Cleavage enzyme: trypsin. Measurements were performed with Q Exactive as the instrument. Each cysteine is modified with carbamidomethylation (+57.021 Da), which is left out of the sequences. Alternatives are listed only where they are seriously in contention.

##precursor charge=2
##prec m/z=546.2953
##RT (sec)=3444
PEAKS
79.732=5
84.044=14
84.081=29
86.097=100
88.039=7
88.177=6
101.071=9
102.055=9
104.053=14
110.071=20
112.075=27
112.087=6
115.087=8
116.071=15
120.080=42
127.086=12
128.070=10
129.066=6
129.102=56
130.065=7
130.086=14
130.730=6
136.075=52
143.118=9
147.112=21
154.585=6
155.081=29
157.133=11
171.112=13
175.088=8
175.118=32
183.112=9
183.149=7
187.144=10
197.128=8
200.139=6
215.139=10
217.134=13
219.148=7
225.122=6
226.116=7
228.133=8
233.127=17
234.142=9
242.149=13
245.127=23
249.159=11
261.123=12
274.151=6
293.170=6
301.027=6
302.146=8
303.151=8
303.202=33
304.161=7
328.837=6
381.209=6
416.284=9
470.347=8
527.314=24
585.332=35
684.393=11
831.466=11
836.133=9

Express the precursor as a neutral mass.
Evaluating 2 × (m/z − 1.00728) gives 1090.576 Da.

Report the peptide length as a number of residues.
It contains 9 residues.

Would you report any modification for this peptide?
None.

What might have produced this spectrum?
YPFVPIAER - 99%

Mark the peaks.
175.118 = y1; 304.161 = y2; 585.332 = y5; 293.170 = y5++; 684.393 = y6; 831.466 = y7; 261.123 = b2; 233.127 = a2; 84.044 = E-H2O immonium; 86.097 = L/I immonium; 102.055 = E immonium; 112.087 = R-NH3 immonium; 120.080 = F immonium; 136.075 = Y immonium